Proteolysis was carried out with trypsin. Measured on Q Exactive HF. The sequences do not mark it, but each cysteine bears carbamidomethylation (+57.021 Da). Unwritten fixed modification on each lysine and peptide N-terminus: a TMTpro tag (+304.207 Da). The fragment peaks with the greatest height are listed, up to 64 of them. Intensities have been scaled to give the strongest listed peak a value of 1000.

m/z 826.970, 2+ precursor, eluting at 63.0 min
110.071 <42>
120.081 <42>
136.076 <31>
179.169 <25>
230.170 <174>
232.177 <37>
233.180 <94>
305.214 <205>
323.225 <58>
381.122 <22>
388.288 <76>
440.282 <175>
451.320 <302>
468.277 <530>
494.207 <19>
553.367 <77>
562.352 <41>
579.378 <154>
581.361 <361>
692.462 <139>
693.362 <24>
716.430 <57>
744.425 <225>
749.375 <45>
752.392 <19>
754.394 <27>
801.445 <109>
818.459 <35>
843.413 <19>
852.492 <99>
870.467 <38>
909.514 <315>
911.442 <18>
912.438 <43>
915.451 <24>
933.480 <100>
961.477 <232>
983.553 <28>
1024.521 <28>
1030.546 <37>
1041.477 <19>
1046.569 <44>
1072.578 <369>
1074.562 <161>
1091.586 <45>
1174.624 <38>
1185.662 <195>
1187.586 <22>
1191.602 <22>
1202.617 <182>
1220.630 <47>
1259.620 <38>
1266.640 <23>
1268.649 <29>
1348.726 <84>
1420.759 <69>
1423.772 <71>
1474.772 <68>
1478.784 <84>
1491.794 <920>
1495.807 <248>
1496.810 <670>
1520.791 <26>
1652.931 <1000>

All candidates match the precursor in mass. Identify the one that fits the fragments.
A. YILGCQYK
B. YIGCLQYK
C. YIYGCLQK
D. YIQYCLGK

C; YIYGCLQK. Count the b and y ions that match: 6 for A, 6 for B, 14 for C and 6 for D.

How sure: confident
Identified fragments:
1652.931,p+
468.277,b1+
1072.578,y6+
581.361,b2+
909.514,y5+
451.320,y1+
961.477,b5+
744.425,b3+
305.214,intact tag
1185.662,y7+
1202.617,b7+
440.282,a1+
1074.562,b6+
579.378,y2+
692.462,y3+
801.445,b4+
933.480,a5+
852.492,y4+
553.367,a2+
716.430,a3+
1046.569,a6+
562.352,y2-NH3+
1174.624,a7+
818.459,p-NH3++
136.076,imm(Y)
381.122,int YGC
494.207,int IYGC